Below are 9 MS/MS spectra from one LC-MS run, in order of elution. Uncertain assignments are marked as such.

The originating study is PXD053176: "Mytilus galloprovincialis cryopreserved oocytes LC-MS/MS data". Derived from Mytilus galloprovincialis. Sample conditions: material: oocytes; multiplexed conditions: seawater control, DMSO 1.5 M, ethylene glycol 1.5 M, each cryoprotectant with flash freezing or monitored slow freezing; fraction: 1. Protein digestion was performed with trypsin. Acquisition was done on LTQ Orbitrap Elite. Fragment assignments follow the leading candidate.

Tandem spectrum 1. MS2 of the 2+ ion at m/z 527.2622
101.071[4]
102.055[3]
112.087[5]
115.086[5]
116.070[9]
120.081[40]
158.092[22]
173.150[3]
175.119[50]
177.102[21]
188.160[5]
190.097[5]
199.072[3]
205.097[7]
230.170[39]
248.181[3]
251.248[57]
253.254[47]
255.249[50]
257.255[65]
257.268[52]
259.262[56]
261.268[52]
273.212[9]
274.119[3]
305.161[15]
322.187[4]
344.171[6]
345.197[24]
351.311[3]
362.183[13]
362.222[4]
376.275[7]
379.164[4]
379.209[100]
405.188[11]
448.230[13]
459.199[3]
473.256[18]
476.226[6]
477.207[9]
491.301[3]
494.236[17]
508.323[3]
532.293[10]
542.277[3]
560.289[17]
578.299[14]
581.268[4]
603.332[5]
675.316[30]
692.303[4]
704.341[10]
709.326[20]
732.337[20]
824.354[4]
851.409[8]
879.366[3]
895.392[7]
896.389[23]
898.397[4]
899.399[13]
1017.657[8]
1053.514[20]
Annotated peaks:
y1 175.119
y2 322.187
y3 379.209
y4 494.236
y5 581.268
y6 709.326
b1 345.197
b2 473.256
b3 560.289
b4 675.316
b5 732.337
y1-NH3 158.092
y2-NH3 305.161
y3-NH3 362.183
y4-H2O 476.226
y4-NH3 477.207
y6-NH3 692.303
b3-H2O 542.277
a3 532.293
a5 704.341
prec 1053.514
imm(Q) 101.071
imm(R-NH3) 112.087
imm(F) 120.081
tag ion 230.170
Proposed sequence: [+229.1629]-DQSN[+0.9840]GFR
Probability correct: 99%
Not ruled out: none
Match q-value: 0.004
From protein: Thioredoxin domain-containing protein 17 (MGAL_10B091914, A0A8B6C797)
Order not fixed by the main ion series: none

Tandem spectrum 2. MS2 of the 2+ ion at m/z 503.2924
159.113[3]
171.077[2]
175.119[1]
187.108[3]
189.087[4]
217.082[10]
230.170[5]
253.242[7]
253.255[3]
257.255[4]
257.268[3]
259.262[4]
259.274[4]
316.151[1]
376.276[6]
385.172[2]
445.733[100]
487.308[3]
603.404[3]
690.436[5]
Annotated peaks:
y1 376.276
y3 603.404
y4 690.436
b2 217.082
b3 316.151
y2-NH3 487.308
b4-H2O 385.172
a2 189.087
tag ion 230.170
Proposed sequence: TDVSVQK[+229.1629]
Probability correct: 98%
Not ruled out: none
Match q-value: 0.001
From protein: Protocadherin Fat 4 (MGAL_10B050667, A0A8B6C553)
Order not fixed by the main ion series: T1-D2, V5-Q6

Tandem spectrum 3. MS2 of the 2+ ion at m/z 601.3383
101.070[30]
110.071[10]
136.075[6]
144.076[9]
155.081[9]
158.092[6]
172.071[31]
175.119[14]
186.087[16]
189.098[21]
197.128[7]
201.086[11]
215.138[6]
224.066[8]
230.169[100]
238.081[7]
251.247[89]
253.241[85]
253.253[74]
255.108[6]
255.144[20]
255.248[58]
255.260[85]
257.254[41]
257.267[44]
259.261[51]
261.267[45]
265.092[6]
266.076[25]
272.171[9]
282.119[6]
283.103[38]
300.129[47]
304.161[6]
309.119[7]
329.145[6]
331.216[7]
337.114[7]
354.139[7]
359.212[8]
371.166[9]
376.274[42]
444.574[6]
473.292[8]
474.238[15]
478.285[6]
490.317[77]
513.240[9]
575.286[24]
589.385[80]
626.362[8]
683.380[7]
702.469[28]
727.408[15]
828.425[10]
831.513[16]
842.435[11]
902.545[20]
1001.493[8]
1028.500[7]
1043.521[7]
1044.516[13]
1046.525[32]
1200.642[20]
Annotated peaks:
y1 376.274
y2 490.317
y3 589.385
y4 702.469
y5 831.513
y6 902.545
b2 172.071
b3 300.129
b4 371.166
y2-NH3 473.292
b3-H2O 282.119
b3-NH3 283.103
b4-NH3 354.139
a2 144.076
internal QAE 329.145
imm(Q) 101.070
tag ion 230.169
Proposed sequence: NGQAEIVNK[+229.1629]
Probability correct: 99%
Not ruled out: none
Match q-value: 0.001
From protein: Glycine cleavage system P protein (MGAL_10B068987, A0A8B6EPE6)
Order not fixed by the main ion series: N1-G2

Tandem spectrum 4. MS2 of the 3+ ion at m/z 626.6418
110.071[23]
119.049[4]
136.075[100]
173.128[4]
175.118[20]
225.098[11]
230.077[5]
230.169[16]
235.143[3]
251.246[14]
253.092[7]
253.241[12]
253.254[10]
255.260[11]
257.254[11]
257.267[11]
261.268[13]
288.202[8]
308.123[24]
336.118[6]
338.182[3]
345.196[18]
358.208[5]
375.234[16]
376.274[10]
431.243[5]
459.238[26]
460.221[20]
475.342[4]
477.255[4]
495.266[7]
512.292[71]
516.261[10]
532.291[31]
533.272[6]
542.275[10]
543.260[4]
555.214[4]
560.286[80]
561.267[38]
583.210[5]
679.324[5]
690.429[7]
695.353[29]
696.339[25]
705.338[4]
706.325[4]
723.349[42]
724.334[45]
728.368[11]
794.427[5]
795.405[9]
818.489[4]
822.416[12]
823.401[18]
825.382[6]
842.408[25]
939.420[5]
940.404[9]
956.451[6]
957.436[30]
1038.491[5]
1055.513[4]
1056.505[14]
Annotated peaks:
y1 175.118
y2 288.202
y3 375.234
y4 512.292
y6 728.368
y7 842.408
y8 957.436
y9 1056.505
b1 345.196
b2 459.238
b3 560.286
b4 723.349
b5 822.416
y3-NH3 358.208
y4-NH3 495.266
y7-NH3 825.382
y8-H2O 939.420
y8-NH3 940.404
y9-H2O 1038.491
b3-H2O 542.275
b3-NH3 543.260
b4-H2O 705.338
b4-NH3 706.325
a2 431.243
a3 532.291
a4 695.353
a5 794.427
internal HS 225.098
internal N[+0.9840]N 230.077
internal DH 253.092
internal HSI 338.182
imm(H) 110.071
imm(Y) 136.075
tag ion 230.169
Proposed sequence: [+229.1629]-DNTYVVN[+0.9840]NTDHSIR
Probability correct: 95%
Not ruled out: none
From protein: Uncharacterized protein (MGAL_10B007170, A0A8B6D801)
Order not fixed by the main ion series: T9-D10

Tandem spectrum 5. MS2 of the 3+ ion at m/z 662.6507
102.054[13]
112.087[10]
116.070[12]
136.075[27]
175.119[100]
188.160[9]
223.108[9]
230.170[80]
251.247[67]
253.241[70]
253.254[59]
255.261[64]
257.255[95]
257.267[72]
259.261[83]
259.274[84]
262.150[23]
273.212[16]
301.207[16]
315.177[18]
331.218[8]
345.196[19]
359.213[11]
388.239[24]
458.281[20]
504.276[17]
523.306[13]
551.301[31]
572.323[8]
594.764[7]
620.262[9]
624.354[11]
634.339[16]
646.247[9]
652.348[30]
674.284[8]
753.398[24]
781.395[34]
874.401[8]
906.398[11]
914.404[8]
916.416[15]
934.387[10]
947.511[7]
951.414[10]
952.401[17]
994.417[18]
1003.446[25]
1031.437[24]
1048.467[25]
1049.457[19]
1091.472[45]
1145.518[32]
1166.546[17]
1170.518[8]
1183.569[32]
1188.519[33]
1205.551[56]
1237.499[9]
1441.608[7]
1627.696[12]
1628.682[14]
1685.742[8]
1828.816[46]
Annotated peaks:
y1 175.119
y4 504.276
y11 1205.551
y15 1685.742
b1 301.207
b2 388.239
b3 551.301
b4 652.348
b5 781.395
y9-NH3 994.417
y10-NH3 1091.472
y11-NH3 1188.519
y11-NH3(2+) 594.764
b4-H2O 634.339
a1 273.212
a3 523.306
a4 624.354
a5 753.398
imm(E) 102.054
imm(R-NH3) 112.087
imm(Y) 136.075
tag ion 230.170
Proposed sequence: [+229.1629]-ASYTEPPGGQNESLER + a sodium ion in place of a proton (+21.982 Da) (site open)
Probability correct: 40%
Not ruled out: none

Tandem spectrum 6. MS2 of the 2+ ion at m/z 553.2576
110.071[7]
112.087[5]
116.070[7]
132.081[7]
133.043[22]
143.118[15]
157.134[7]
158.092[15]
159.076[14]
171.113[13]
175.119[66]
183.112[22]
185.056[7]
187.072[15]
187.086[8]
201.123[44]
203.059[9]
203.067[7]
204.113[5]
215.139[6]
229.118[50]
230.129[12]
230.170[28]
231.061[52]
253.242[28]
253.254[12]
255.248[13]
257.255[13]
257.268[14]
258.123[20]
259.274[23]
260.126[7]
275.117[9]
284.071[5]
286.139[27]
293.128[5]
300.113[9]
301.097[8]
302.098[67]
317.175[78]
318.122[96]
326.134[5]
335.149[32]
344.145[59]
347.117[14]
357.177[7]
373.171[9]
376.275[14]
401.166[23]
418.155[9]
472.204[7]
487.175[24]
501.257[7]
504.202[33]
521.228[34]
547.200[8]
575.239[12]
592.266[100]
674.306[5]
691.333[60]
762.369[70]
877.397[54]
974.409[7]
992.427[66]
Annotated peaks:
y1 175.119
y2 335.149
y3 521.228
y4 592.266
y5 691.333
y6 762.369
y7 877.397
y8 992.427
b2 229.118
b3 344.145
y1-NH3 158.092
y2-NH3 318.122
y3-NH3 504.202
y4-NH3 575.239
y5-NH3 674.306
y6-NH3(2+) 373.171
y8-H2O 974.409
b3-H2O 326.134
a2 201.123
internal AV-CO 143.118
internal DA-CO 159.076
internal AV 171.113
internal DA 187.072
internal DD-CO 203.067
internal AW-CO 230.129
internal DD 231.061
internal AW 258.123
internal DAV 286.139
internal DDA 302.098
internal WC[+57.0215] 347.117
internal DAVA 357.177
internal DDAV 401.166
internal AWC[+57.0215] 418.155
imm(R-NH3) 112.087
imm(C(cam)) 133.043
Proposed sequence: IDDAVAWC[+57.0215]R
Probability correct: 99%
Not ruled out: none
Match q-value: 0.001
From protein: NADH-quinone oxidoreductase subunit B (MGAL_10B019377, A0A8B6H1C7)
Order not fixed by the main ion series: none

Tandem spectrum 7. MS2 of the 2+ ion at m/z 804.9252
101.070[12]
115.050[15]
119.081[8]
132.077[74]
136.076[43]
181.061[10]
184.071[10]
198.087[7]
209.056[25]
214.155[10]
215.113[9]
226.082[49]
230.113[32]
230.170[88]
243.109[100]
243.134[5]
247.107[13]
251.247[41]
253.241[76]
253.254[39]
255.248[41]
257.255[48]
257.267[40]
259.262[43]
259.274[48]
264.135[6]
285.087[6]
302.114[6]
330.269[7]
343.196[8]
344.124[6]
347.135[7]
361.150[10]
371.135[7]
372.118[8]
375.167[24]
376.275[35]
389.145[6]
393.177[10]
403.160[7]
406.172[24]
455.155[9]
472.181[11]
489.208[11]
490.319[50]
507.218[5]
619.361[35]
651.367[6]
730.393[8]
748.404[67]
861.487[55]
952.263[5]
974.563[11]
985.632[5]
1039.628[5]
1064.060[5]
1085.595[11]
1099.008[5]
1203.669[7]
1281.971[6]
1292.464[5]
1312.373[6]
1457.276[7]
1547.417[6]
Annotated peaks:
y1 376.275
y2 490.319
y3 619.361
y4 748.404
y5 861.487
y6 974.563
y8 1203.669
b2 243.109
b3 406.172
b4 507.218
y4-H2O 730.393
y7-NH3 1085.595
b2-NH3 226.082
b3-NH3 389.145
b4-H2O 489.208
a2 215.113
internal TQI 343.196
internal QYT-H2O 375.167
internal QYT 393.177
imm(Q) 101.070
imm(Y) 136.076
tag ion 230.170
Proposed sequence: NQYTQIIEENK[+229.1629]
Probability correct: 99%
Not ruled out: none
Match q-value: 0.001
Order not fixed by the main ion series: N1-Q2

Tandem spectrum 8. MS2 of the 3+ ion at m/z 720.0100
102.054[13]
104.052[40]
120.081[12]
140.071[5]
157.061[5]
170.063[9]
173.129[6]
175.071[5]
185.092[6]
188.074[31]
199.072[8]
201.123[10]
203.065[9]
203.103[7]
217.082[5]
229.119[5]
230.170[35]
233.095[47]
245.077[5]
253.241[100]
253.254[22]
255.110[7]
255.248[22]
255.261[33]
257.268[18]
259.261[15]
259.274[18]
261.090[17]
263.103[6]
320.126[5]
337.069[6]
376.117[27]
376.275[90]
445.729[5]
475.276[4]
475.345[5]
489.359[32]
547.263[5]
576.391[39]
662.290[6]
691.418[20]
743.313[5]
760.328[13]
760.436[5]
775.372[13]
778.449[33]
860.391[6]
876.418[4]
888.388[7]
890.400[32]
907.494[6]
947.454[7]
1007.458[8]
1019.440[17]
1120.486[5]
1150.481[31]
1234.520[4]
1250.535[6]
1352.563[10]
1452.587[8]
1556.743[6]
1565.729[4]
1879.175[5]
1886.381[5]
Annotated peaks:
y1 376.275
y2 489.359
y3 576.391
y4 691.418
y5 778.449
y6 907.494
b2 261.090
b3 376.117
b6 760.328
b7 888.388
b9 1150.481
y5-H2O 760.436
a2 233.095
a7 860.391
internal SL-CO 173.129
internal SD-CO 175.071
internal DT-H2O 199.072
internal SL 201.123
internal SD 203.065
internal DT 217.082
internal DI 229.119
internal ED 245.077
internal FD 263.103
internal DRQF 547.263
imm(E) 102.054
imm(M) 104.052
imm(F) 120.081
tag ion 230.170
Proposed sequence: MEDIDRQFDTESDSLK[+229.1629]
Probability correct: 99%
Not ruled out: none
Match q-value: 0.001
Order not fixed by the main ion series: M1-E2, I4-R6, F8-D9

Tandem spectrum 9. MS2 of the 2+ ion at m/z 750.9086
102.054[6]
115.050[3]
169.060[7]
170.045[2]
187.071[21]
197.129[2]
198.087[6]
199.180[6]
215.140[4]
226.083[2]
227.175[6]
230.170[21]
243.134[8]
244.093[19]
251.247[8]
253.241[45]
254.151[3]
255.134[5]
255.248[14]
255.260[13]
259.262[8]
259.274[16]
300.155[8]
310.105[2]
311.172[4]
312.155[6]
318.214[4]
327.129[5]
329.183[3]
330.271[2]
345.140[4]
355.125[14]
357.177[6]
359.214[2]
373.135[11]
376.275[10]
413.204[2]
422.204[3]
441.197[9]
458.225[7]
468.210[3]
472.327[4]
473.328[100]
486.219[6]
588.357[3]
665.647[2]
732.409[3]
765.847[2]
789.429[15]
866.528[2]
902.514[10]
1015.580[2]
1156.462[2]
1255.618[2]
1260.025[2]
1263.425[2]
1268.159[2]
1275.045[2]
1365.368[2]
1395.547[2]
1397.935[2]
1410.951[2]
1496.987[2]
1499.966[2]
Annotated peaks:
y1 376.275
y2 473.328
y3 588.357
y5 732.409
y6 789.429
y7 902.514
b2 187.071
b3 244.093
b4 373.135
b5 486.219
b2-H2O 169.060
b3-H2O 226.083
b4-H2O 355.125
b5-H2O 468.210
a1 102.054
a4 345.140
a5 458.225
internal GG 115.050
internal LL-CO 199.180
internal EL-CO 215.140
internal LL 227.175
internal EL 243.134
internal GEL 300.155
internal GGEL 357.177
tag ion 230.170
Proposed sequence: EGGELLLGGSDPK[+229.1629]
Probability correct: 99%
Not ruled out: none
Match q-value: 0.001
From protein: Cathepsin D (MGAL_10B023626, A0A8B6D4C8)
Order not fixed by the main ion series: E1-G2, G9-S10